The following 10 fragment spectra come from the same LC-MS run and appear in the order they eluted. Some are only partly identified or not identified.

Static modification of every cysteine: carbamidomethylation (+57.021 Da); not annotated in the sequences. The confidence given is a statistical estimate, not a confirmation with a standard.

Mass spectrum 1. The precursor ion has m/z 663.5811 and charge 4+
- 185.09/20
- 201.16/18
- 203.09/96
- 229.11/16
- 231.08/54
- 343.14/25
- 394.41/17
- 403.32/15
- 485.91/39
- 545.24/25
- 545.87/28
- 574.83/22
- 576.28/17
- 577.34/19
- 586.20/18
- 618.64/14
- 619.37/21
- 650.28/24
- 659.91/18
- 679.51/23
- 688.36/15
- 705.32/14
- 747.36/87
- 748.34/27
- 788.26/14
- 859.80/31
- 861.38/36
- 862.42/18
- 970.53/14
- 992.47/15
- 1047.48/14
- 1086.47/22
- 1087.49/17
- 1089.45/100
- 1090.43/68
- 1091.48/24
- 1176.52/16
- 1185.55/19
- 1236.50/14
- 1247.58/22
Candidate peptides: {"TEAGATVTVKDDQVFPMNPPKYDK": "30%", "TEGGATLTVKDDQVFPMNPPKYDK": "15%"}
The evidence is split between these peptides.
Peak annotations, taking the likeliest candidate:
- 185.09/20 (?)
- 201.16/18 (?)
- 203.09/96 (a(2))
- 229.11/16 (?)
- 231.08/54 (b(2))
- 343.14/25 (?)
- 394.41/17 (?)
- 403.32/15 (?)
- 485.91/39 (?)
- 545.24/25 (y(9)^2)
- 545.87/28 (?)
- 574.83/22 (?)
- 576.28/17 (?)
- 577.34/19 (?)
- 586.20/18 (b(12)-17^2 or b(12)-18^2)
- 618.64/14 (?)
- 619.37/21 (?)
- 650.28/24 (y(5))
- 659.91/18 (?)
- 679.51/23 (?)
- 688.36/15 (?)
- 705.32/14 (?)
- 747.36/87 (y(6))
- 748.34/27 (y(6)+i)
- 788.26/14 (?)
- 859.80/31 (?)
- 861.38/36 (y(7))
- 862.42/18 (y(7)+i)
- 970.53/14 (?)
- 992.47/15 (y(8))
- 1047.48/14 (?)
- 1086.47/22 (?)
- 1087.49/17 (?)
- 1089.45/100 (y(9))
- 1090.43/68 (y(9)+i)
- 1091.48/24 (?)
- 1176.52/16 (?)
- 1185.55/19 (?)
- 1236.50/14 (y(10))
- 1247.58/22 (?)

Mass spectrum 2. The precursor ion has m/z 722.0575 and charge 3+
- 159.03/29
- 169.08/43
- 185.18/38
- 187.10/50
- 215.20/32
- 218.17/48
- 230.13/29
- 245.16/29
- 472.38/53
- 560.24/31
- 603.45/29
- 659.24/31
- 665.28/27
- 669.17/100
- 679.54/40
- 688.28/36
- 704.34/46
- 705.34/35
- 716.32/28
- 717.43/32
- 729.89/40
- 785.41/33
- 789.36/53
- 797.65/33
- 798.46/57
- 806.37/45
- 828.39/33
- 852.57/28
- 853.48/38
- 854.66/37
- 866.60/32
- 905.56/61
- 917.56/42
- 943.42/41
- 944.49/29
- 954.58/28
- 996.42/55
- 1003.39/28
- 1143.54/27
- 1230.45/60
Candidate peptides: {"TGPVTLHTQTAIHFAEQIAK via the M+1 peak": "65%", "TGPVTLHTQ[Deamidated]TAIHFAEQIAK": "20%"}
The 1 Da shift has two readings: isotope or deamidation.
Peak annotations, taking the likeliest candidate:
- 159.03/29 (b(2))
- 169.08/43 (?)
- 185.18/38 (?)
- 187.10/50 (?)
- 215.20/32 (?)
- 218.17/48 (y(2))
- 230.13/29 (y(4)^2)
- 245.16/29 (?)
- 472.38/53 (y(8)^2)
- 560.24/31 (?)
- 603.45/29 (?)
- 659.24/31 (y(6))
- 665.28/27 (?)
- 669.17/100 (y(18)^3)
- 679.54/40 (b(13)^2)
- 688.28/36 (y(19)^3 or b(7)-18)
- 704.34/46 (?)
- 705.34/35 (?)
- 716.32/28 (?)
- 717.43/32 (?)
- 729.89/40 (?)
- 785.41/33 (?)
- 789.36/53 (?)
- 797.65/33 (y(14)^2)
- 798.46/57 (?)
- 806.37/45 (y(7))
- 828.39/33 (?)
- 852.57/28 (b(16)^2)
- 853.48/38 (?)
- 854.66/37 (?)
- 866.60/32 (?)
- 905.56/61 (?)
- 917.56/42 (?)
- 943.42/41 (y(8))
- 944.49/29 (y(8)+i)
- 954.58/28 (y(17)^2)
- 996.42/55 (?)
- 1003.39/28 (y(18)^2)
- 1143.54/27 (?)
- 1230.45/60 (?)

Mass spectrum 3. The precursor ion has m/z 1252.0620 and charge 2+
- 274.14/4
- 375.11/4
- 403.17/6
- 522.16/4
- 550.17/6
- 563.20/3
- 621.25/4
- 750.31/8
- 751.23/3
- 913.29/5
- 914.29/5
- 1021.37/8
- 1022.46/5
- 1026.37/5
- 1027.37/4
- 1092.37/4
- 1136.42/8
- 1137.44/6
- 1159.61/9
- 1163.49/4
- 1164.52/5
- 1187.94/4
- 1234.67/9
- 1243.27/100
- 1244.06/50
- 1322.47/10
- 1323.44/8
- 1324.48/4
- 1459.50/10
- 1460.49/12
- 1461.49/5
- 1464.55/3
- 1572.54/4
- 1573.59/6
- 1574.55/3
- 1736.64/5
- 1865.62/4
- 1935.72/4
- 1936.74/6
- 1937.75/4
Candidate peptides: {"QGPHFAEYLHWDVTEECEVR via the M+1 peak": "98%"}
PTMs: only the fixed ones
Chemical formula: C111H156N30O35S
Backbone bonds with an ion: 10 of 19
Peak annotations:
- 274.14/4 (y(2))
- 375.11/4 (?)
- 403.17/6 (?)
- 522.16/4 (?)
- 550.17/6 (b(5)-17)
- 563.20/3 (y(4))
- 621.25/4 (b(6)-17)
- 750.31/8 (b(7)-17)
- 751.23/3 (b(7)-17+i)
- 913.29/5 (b(8)-17)
- 914.29/5 (?)
- 1021.37/8 (y(8))
- 1022.46/5 (y(8)+i)
- 1026.37/5 (b(9)-17)
- 1027.37/4 (b(9)-17+i)
- 1092.37/4 (?)
- 1136.42/8 (y(9))
- 1137.44/6 (y(9)+i)
- 1159.61/9 (?)
- 1163.49/4 (b(10)-17)
- 1164.52/5 (b(19)^2)
- 1187.94/4 (y(19)^2)
- 1234.67/9 (?)
- 1243.27/100 (?)
- 1244.06/50 (?)
- 1322.47/10 (y(10))
- 1323.44/8 (y(10)+i)
- 1324.48/4 (?)
- 1459.50/10 (y(11))
- 1460.49/12 (?)
- 1461.49/5 (?)
- 1464.55/3 (b(12)-17)
- 1572.54/4 (y(12))
- 1573.59/6 (?)
- 1574.55/3 (?)
- 1736.64/5 (?)
- 1865.62/4 (?)
- 1935.72/4 (y(15))
- 1936.74/6 (?)
- 1937.75/4 (?)

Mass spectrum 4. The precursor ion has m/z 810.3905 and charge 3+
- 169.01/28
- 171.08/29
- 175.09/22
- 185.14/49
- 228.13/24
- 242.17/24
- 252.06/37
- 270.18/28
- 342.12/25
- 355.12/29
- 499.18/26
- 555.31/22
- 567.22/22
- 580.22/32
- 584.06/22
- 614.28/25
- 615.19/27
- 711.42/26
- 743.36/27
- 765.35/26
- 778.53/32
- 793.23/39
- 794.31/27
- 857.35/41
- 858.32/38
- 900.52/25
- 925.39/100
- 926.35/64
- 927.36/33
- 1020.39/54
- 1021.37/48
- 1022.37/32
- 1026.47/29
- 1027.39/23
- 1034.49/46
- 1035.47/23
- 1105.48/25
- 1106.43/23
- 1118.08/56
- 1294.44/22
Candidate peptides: {"HDIVDYNYPATLTPSYQTAMK via the M+1 peak": "90%"}
PTMs: none
Chemical formula: C109H162N26O35S
Backbone bonds with an ion: 6 of 20
Peak annotations:
- 169.01/28 (?)
- 171.08/29 (?)
- 175.09/22 (y(3)^2)
- 185.14/49 (?)
- 228.13/24 (?)
- 242.17/24 (?)
- 252.06/37 (?)
- 270.18/28 (?)
- 342.12/25 (?)
- 355.12/29 (?)
- 499.18/26 (?)
- 555.31/22 (?)
- 567.22/22 (?)
- 580.22/32 (b(5))
- 584.06/22 (?)
- 614.28/25 (?)
- 615.19/27 (?)
- 711.42/26 (?)
- 743.36/27 (b(6) or b(13)-18^2)
- 765.35/26 (?)
- 778.53/32 (?)
- 793.23/39 (?)
- 794.31/27 (?)
- 857.35/41 (b(7))
- 858.32/38 (?)
- 900.52/25 (?)
- 925.39/100 (y(8))
- 926.35/64 (y(8)+i)
- 927.36/33 (?)
- 1020.39/54 (b(8))
- 1021.37/48 (?)
- 1022.37/32 (?)
- 1026.47/29 (y(9))
- 1027.39/23 (y(9)+i)
- 1034.49/46 (?)
- 1035.47/23 (?)
- 1105.48/25 (?)
- 1106.43/23 (?)
- 1118.08/56 (?)
- 1294.44/22 (?)

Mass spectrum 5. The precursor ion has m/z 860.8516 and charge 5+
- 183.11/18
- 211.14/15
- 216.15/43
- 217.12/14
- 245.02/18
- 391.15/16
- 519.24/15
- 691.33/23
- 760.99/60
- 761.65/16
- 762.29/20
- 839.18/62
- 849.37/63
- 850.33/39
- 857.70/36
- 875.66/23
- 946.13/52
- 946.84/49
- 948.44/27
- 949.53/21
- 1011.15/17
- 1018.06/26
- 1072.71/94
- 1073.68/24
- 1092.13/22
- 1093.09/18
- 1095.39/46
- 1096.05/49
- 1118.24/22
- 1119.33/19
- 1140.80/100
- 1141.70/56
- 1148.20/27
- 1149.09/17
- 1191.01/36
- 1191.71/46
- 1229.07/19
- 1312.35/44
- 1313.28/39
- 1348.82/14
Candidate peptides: {"FGVSKPLESAPIIAEHPFVPPSAPTRPEVYHVSANAMSIR via the M+1 peak": "40%"}
Peak annotations:
- 183.11/18 (?)
- 211.14/15 (?)
- 216.15/43 (?)
- 217.12/14 (?)
- 245.02/18 (?)
- 391.15/16 (b(4))
- 519.24/15 (b(5))
- 691.33/23 (y(6))
- 760.99/60 (y(21)^3)
- 761.65/16 (?)
- 762.29/20 (y(7))
- 839.18/62 (b(16)^2)
- 849.37/63 (y(8))
- 850.33/39 (y(8)+i)
- 857.70/36 (?)
- 875.66/23 (?)
- 946.13/52 (?)
- 946.84/49 (?)
- 948.44/27 (y(9))
- 949.53/21 (?)
- 1011.15/17 (?)
- 1018.06/26 (b(29)^3)
- 1072.71/94 (?)
- 1073.68/24 (?)
- 1092.13/22 (y(20)^2)
- 1093.09/18 (?)
- 1095.39/46 (y(30)^3)
- 1096.05/49 (?)
- 1118.24/22 (b(31)^3)
- 1119.33/19 (?)
- 1140.80/100 (y(21)^2)
- 1141.70/56 (?)
- 1148.20/27 (y(32)^3)
- 1149.09/17 (?)
- 1191.01/36 (y(33)^3)
- 1191.71/46 (?)
- 1229.07/19 (?)
- 1312.35/44 (y(24)^2)
- 1313.28/39 (?)
- 1348.82/14 (?)

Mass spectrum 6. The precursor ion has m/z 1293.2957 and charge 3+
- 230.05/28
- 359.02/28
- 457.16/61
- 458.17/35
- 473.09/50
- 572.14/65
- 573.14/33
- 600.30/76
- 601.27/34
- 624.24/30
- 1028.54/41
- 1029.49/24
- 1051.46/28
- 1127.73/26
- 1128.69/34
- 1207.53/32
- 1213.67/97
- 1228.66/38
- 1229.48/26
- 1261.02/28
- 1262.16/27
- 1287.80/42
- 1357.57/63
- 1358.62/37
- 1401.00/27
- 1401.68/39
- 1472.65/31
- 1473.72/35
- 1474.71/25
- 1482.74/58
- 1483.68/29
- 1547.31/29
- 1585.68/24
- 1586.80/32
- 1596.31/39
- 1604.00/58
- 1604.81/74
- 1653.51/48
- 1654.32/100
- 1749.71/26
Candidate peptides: {"DNENVVNEYSSELEKHQ[Deamidated]LYIDETVNSNIPTNLR": "20%", "DNENVVNEYSSELEKHQLYIDETVNSN[Deamidated]IPTNLR": "15%", "DNENVVNEYSSELEKHQLYIDETVNSNIPTNLR via the M+1 peak": "15%", "DNENVVNEYSSELEKHQLYIDETVN[Deamidated]SNIPTNLR": "10%"}
Peak annotations, taking the likeliest candidate:
- 230.05/28 (b(2))
- 359.02/28 (b(3))
- 457.16/61 (?)
- 458.17/35 (?)
- 473.09/50 (b(4))
- 572.14/65 (b(5))
- 573.14/33 (b(5)+i)
- 600.30/76 (y(5))
- 601.27/34 (y(5)+i)
- 624.24/30 (b(16)-18^3 or b(16)-17^3)
- 1028.54/41 (y(9))
- 1029.49/24 (y(9)+i)
- 1051.46/28 (?)
- 1127.73/26 (y(10))
- 1128.69/34 (y(19)^2)
- 1207.53/32 (?)
- 1213.67/97 (?)
- 1228.66/38 (y(11))
- 1229.48/26 (y(11)+i)
- 1261.02/28 (b(21)^2)
- 1262.16/27 (?)
- 1287.80/42 (?)
- 1357.57/63 (y(12) or y(23)^2)
- 1358.62/37 (?)
- 1401.00/27 (?)
- 1401.68/39 (y(24)^2)
- 1472.65/31 (y(13))
- 1473.72/35 (b(25)-18^2 or y(25)-18^2)
- 1474.71/25 (?)
- 1482.74/58 (b(25)^2 or y(25)^2)
- 1483.68/29 (?)
- 1547.31/29 (y(26)^2)
- 1585.68/24 (y(14))
- 1586.80/32 (?)
- 1596.31/39 (?)
- 1604.00/58 (y(27)^2)
- 1604.81/74 (?)
- 1653.51/48 (y(28)^2)
- 1654.32/100 (?)
- 1749.71/26 (?)

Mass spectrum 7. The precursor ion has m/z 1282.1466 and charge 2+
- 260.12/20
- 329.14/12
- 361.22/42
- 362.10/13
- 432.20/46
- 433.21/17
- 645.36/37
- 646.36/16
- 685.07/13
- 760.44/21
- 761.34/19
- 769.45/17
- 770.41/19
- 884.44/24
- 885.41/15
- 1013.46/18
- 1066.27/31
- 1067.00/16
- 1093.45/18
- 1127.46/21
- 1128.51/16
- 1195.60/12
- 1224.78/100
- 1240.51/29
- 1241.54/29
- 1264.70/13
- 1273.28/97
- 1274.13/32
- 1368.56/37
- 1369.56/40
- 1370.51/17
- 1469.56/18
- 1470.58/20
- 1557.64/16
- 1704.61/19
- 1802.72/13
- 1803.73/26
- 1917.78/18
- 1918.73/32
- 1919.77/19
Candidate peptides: {"DGVLLRDDEN[Deamidated]LQTSFVDNVATLK": "45%", "DGVLLRDDENLQ[Deamidated]TSFVDNVATLK": "40%"}
The doubt is over which residue is modified.
Peak annotations, taking the likeliest candidate:
- 260.12/20 (y(2))
- 329.14/12 (?)
- 361.22/42 (y(3))
- 362.10/13 (y(3)+i)
- 432.20/46 (y(4))
- 433.21/17 (y(4)+i)
- 645.36/37 (y(6))
- 646.36/16 (y(6)+i)
- 685.07/13 (?)
- 760.44/21 (y(7))
- 761.34/19 (?)
- 769.45/17 (b(7))
- 770.41/19 (b(14)-18^2)
- 884.44/24 (b(8))
- 885.41/15 (b(8)+i)
- 1013.46/18 (b(9))
- 1066.27/31 (b(19)^2)
- 1067.00/16 (?)
- 1093.45/18 (y(10))
- 1127.46/21 (?)
- 1128.51/16 (?)
- 1195.60/12 (?)
- 1224.78/100 (y(22)^2)
- 1240.51/29 (?)
- 1241.54/29 (b(11))
- 1264.70/13 (?)
- 1273.28/97 (prec-18^2)
- 1274.13/32 (?)
- 1368.56/37 (?)
- 1369.56/40 (b(12))
- 1370.51/17 (b(12)+i)
- 1469.56/18 (?)
- 1470.58/20 (b(13))
- 1557.64/16 (b(14))
- 1704.61/19 (b(15))
- 1802.72/13 (?)
- 1803.73/26 (b(16))
- 1917.78/18 (?)
- 1918.73/32 (b(17))
- 1919.77/19 (b(17)+i)

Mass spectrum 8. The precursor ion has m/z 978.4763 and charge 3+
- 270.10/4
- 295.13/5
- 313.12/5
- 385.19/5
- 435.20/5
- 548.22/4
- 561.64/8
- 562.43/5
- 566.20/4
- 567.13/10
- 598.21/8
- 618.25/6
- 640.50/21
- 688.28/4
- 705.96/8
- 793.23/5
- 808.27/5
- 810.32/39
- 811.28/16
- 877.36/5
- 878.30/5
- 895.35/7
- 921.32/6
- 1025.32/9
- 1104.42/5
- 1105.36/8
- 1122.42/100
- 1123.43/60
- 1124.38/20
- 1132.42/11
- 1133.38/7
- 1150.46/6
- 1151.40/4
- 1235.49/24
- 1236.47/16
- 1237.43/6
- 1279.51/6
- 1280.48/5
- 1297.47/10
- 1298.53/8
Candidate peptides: {"VTTTYNQSPASFLSSILPSQPDYNSSK via the M+1 peak": "75%"}
Peak annotations:
- 270.10/4 (?)
- 295.13/5 (?)
- 313.12/5 (?)
- 385.19/5 (b(4)-18)
- 435.20/5 (y(4))
- 548.22/4 (b(5)-18)
- 561.64/8 (y(10)^2)
- 562.43/5 (?)
- 566.20/4 (b(5))
- 567.13/10 (?)
- 598.21/8 (y(5))
- 618.25/6 (y(11)^2)
- 640.50/21 (?)
- 688.28/4 (?)
- 705.96/8 (b(13)^2)
- 793.23/5 (y(7)-17)
- 808.27/5 (b(7))
- 810.32/39 (y(7))
- 811.28/16 (y(7)+i)
- 877.36/5 (b(8)-18)
- 878.30/5 (b(8)-17)
- 895.35/7 (b(8))
- 921.32/6 (y(8)-17)
- 1025.32/9 (y(9))
- 1104.42/5 (y(10)-18)
- 1105.36/8 (y(10)-17)
- 1122.42/100 (y(10))
- 1123.43/60 (y(10)+i)
- 1124.38/20 (?)
- 1132.42/11 (b(11)-18)
- 1133.38/7 (?)
- 1150.46/6 (b(11))
- 1151.40/4 (b(11)+i)
- 1235.49/24 (y(11))
- 1236.47/16 (y(11)+i)
- 1237.43/6 (?)
- 1279.51/6 (b(12)-18)
- 1280.48/5 (?)
- 1297.47/10 (b(12))
- 1298.53/8 (b(12)+i)

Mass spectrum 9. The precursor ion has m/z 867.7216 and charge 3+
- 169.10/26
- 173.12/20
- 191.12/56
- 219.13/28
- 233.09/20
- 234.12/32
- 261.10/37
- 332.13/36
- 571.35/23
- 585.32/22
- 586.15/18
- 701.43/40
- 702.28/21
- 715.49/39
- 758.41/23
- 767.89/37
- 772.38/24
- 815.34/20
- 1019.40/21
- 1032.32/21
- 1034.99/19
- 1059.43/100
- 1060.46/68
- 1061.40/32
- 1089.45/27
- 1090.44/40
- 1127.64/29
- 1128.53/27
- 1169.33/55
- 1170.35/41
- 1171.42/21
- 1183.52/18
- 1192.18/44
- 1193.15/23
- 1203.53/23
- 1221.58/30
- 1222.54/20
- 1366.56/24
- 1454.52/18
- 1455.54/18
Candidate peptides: {"AFEDAAEEFHPYIPFFATFDSK and a sodium ion in place of a proton (+21.982 Da), position not fixed by the fragments": "40%"}
Peak annotations:
- 169.10/26 (?)
- 173.12/20 (?)
- 191.12/56 (a(2))
- 219.13/28 (b(2))
- 233.09/20 (?)
- 234.12/32 (y(2))
- 261.10/37 (?)
- 332.13/36 (y(3)-17)
- 571.35/23 (?)
- 585.32/22 (b(10)^2)
- 586.15/18 (?)
- 701.43/40 (?)
- 702.28/21 (?)
- 715.49/39 (b(12)^2)
- 758.41/23 (?)
- 767.89/37 (?)
- 772.38/24 (?)
- 815.34/20 (y(7))
- 1019.40/21 (?)
- 1032.32/21 (b(9))
- 1034.99/19 (?)
- 1059.43/100 (y(9))
- 1060.46/68 (y(9)+i)
- 1061.40/32 (?)
- 1089.45/27 (?)
- 1090.44/40 (?)
- 1127.64/29 (y(19)^2)
- 1128.53/27 (?)
- 1169.33/55 (b(10))
- 1170.35/41 (b(10)+i)
- 1171.42/21 (?)
- 1183.52/18 (y(20)-17^2 or y(20)-18^2)
- 1192.18/44 (y(20)^2)
- 1193.15/23 (?)
- 1203.53/23 (?)
- 1221.58/30 (?)
- 1222.54/20 (?)
- 1366.56/24 (?)
- 1454.52/18 (?)
- 1455.54/18 (?)

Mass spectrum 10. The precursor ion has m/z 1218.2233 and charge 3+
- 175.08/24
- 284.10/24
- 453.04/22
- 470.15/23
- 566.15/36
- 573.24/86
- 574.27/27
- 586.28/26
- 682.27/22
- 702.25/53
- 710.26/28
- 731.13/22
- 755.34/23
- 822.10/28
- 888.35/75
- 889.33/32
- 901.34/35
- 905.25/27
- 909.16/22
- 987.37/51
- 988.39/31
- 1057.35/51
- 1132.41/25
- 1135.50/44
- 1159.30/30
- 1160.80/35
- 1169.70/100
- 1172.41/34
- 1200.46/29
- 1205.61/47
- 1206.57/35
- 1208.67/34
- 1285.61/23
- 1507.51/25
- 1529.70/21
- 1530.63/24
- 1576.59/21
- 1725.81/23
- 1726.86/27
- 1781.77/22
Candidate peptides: {"HAQGGTWYGVDINNEDIADNFEAFVWEPAMVR via the M+1 peak": "60%", "HAQGGTWYGVDINN[Deamidated]EDIADNFEAFVWEPAMVR": "10%", "HAQGGTWYGVDIN[Deamidated]NEDIADNFEAFVWEPAMVR": "10%"}
Peak annotations, taking the likeliest candidate:
- 175.08/24 (y(1))
- 284.10/24 (?)
- 453.04/22 (?)
- 470.15/23 (?)
- 566.15/36 (?)
- 573.24/86 (y(5))
- 574.27/27 (y(5)+i)
- 586.28/26 (?)
- 682.27/22 (?)
- 702.25/53 (y(6))
- 710.26/28 (a(7))
- 731.13/22 (?)
- 755.34/23 (?)
- 822.10/28 (b(15)^2)
- 888.35/75 (y(7))
- 889.33/32 (y(7)+i)
- 901.34/35 (b(8))
- 905.25/27 (?)
- 909.16/22 (?)
- 987.37/51 (y(8))
- 988.39/31 (y(8)+i)
- 1057.35/51 (b(10))
- 1132.41/25 (?)
- 1135.50/44 (?)
- 1159.30/30 (b(21)^2)
- 1160.80/35 (?)
- 1169.70/100 (?)
- 1172.41/34 (b(11))
- 1200.46/29 (?)
- 1205.61/47 (y(10))
- 1206.57/35 (y(10)+i)
- 1208.67/34 (?)
- 1285.61/23 (b(12))
- 1507.51/25 (?)
- 1529.70/21 (?)
- 1530.63/24 (?)
- 1576.59/21 (?)
- 1725.81/23 (?)
- 1726.86/27 (?)
- 1781.77/22 (y(15))

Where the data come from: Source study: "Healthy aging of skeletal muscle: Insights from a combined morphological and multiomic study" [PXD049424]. Sample from Homo sapiens. Sample conditions: material: skeletal muscle biopsy; clinical group: healthy (no neuromuscular disorder); extract: whole tissue protein lysate, tryptic digest. Protease used: trypsin. Mass spectrometer: Orbitrap Fusion Lumos. Fragmentation method: HCD. Fragment tolerance: 0.5 m/z.